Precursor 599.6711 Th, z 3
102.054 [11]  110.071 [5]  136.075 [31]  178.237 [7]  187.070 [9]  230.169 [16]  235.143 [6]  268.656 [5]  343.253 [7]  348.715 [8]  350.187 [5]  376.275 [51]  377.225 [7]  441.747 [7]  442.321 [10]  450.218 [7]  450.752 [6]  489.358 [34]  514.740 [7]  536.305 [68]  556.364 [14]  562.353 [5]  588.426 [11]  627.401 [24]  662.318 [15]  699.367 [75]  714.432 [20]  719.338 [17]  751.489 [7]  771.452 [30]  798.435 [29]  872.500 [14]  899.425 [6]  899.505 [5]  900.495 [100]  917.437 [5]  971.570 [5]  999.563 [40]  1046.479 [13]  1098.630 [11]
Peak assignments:
900.495  b7
699.367  y3
536.305  y2
376.275  y1
999.563  b8
136.075  imm(Y)
771.452  b6
798.435  y4
627.401  b4
714.432  b5
230.169  whole tag
556.364  b3
872.500  a7
1098.630  b9
102.054  imm(E)
442.321  b2
187.070  internal GE
343.253  b1
268.656  y2++
971.570  a8
350.187  y3++
Matches:
1. (tmt)-LVNASGEVVYC(cam)K(tmt)	near certain, 99%
Modifications: a TMT 6/10/11-plex tag on the N-terminus, carbamidomethylation on C11 and a TMT 6/10/11-plex tag on K12; Chemical formula: C74[13C]8H135N17[15N]2O23S; Error: +0.4 ppm; Share of listed intensity explained: 77%; Cleavages seen: 11 of 11; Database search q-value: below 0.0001; Source protein: Catalase (CAT, A0ABI7Z787); Position in protein: 272-283; Organism: Felis catus

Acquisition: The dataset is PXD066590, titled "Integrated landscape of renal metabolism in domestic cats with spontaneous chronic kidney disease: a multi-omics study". organism=Felis catus. The sample: material: kidney cortex. Proteolytic enzyme: trypsin. Spectra were acquired on Orbitrap Fusion Lumos.